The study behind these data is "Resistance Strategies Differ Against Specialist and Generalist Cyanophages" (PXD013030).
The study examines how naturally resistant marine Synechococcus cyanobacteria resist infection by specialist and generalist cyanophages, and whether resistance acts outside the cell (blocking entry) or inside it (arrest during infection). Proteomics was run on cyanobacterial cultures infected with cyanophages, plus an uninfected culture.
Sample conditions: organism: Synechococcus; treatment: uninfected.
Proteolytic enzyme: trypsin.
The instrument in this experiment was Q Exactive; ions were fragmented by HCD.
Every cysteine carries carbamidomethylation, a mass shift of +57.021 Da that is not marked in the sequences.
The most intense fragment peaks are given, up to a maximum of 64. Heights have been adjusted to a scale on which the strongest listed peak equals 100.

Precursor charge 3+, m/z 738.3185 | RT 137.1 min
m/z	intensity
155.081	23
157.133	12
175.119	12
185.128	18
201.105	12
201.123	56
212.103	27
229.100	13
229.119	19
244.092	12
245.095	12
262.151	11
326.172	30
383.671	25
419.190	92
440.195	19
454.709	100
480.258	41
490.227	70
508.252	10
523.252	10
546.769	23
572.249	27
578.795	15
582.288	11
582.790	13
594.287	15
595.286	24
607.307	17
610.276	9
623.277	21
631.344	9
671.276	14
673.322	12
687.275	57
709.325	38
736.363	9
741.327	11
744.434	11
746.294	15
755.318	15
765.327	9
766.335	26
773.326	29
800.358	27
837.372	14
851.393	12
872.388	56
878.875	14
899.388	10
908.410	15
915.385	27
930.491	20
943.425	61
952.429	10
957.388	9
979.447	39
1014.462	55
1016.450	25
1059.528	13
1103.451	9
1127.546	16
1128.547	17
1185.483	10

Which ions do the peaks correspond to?
175.12 → y1 +R
262.15 → y2 +S
572.25 → y4 +YM[Oxidation]
687.28 → y5 +D
800.36 → y6 +I
915.39 → y7 +D
773.33 → y15++
878.88 → y17++ +PN
229.12 → b2 +DL
326.17 → b3 +P
508.25 → y4-CH4SO
623.28 → y5-CH4SO
736.36 → y6-CH4SO
851.39 → y7-CH4SO
952.43 → y8-CH4SO
741.33 → y15-CH4SO++
201.12 → a2
212.10 → internal-PGG
440.20 → internal-PMPN

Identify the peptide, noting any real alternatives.
DLPMPNPGGGSSSTDIDYM[Oxidation]SR
Match confidence: 99%